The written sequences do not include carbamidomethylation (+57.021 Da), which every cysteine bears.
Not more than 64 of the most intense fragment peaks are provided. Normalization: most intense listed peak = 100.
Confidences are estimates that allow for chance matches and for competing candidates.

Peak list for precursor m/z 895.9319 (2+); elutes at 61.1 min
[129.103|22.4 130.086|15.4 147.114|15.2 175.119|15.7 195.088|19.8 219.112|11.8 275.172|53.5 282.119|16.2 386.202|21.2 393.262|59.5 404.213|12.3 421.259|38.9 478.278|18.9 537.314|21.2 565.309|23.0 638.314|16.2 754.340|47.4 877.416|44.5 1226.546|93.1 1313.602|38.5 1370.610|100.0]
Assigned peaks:
129.10: y1-H2O
130.09: y1-NH3
147.11: y1
195.09: int(HG)
275.17: y3
282.12: int(HGS)
386.20: y4-H2O
393.26: a4
404.21: y4
421.26: b4
478.28: b5
537.31: a6
565.31: b6
638.31: y6
754.34: y14 2+
1226.55: y11
1313.60: y12
1370.61: y13
Match: LGIHGSPTCVMSFEGAK (99%)
Formula: C77H123N21O24S2
Monoisotopic mass: 1789.8491 Da
Precursor error: +0.1 ppm
Bond coverage: 8 of 16
Measured neutral mass: 1789.849 Da

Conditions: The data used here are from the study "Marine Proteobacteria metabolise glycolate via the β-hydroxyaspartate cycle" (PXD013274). The sample derives from Paracoccus denitrificans PD1222. Sample conditions: strain: PD1222; material: cells; time: mid-exponential phase; extract: SDS lysate, tryptic peptides (SP3). Peptides were produced with trypsin as the protease. Analysis was carried out on Q Exactive.